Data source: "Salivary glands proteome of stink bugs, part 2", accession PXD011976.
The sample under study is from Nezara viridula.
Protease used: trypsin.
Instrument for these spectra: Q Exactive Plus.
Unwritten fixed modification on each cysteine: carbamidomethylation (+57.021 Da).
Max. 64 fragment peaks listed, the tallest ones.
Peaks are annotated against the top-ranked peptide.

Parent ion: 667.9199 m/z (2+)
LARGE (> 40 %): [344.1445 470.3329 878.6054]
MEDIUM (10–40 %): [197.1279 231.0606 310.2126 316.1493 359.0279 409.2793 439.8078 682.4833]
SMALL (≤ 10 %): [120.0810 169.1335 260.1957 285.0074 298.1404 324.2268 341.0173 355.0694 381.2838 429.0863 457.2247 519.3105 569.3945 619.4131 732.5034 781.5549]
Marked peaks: 169.13 (int PV-CO), 197.13 (int PV), 231.06 (b2), 260.20 (y2), 310.21 (int LPV), 316.15 (a3), 324.23 (int LLP), 344.14 (b3), 409.28 (int PVLV), 439.81 (y8++), 457.22 (b4), 470.33 (y4), 569.39 (y5), 619.41 (int PVLVPI), 682.48 (y6), 781.55 (y7), 878.61 (y8)
Hits:
  DDLLPVLVPILK, very high
Calculated mass: 1333.8221 Da | Matched intensity: 89% | Bonds covered: 8 of 11 | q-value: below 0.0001 | Organism: Nezara viridula | Observed mass: 1333.825 Da | Order not shown by the fragments: P9-I10, L11-K12